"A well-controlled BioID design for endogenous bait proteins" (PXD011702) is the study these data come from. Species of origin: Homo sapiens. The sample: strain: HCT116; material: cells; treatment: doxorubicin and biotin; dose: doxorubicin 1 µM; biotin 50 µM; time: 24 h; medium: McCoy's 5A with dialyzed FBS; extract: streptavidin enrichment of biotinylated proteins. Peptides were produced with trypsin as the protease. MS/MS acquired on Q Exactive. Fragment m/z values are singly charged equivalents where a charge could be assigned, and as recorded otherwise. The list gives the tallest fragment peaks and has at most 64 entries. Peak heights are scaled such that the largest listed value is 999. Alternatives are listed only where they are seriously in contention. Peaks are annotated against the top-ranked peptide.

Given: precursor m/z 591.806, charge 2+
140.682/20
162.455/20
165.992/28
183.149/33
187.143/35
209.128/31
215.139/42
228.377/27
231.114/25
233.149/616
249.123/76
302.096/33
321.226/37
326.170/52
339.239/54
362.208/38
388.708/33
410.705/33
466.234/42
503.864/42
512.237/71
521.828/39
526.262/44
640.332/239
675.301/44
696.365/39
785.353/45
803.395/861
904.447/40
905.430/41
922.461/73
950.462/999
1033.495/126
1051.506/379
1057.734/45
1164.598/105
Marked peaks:
| m/z | ion |
|---|---|
| 233.15 | y2 +TL |
| 339.24 | b3 +KPL |
| 640.33 | b6 +DGE |
| 803.40 | b7 +Y |
| 950.46 | b8 +F |
| 1051.51 | b9 +T |
| 526.26 | b9^2+ |
| 215.14 | y2-H2O |
| 362.21 | y3-H2O |
| 209.13 | b2-NH3 |
| 321.23 | b3-H2O |
| 1033.50 | b9-H2O |
| 922.46 | a8 |
| 231.11 | internal FT-H2O |
| 249.12 | internal FT |
| 302.10 | internal DGE |
| 326.17 | internal PLD |
| 512.24 | internal PLDGE |
| 675.30 | internal PLDGEY |
Best candidate: KPLDGEYFTL (secure, 99%)
Modified residues: none
Calculated mass: 1181.5968 Da
Explained intensity: 85%
Backbone bonds with an ion: 5 of 9
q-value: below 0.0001
Protein match: Cellular tumor antigen p53 (TP53, P04637)
Neutral mass: 1181.597 Da
Order taken from the database: K1-L3, D4-E6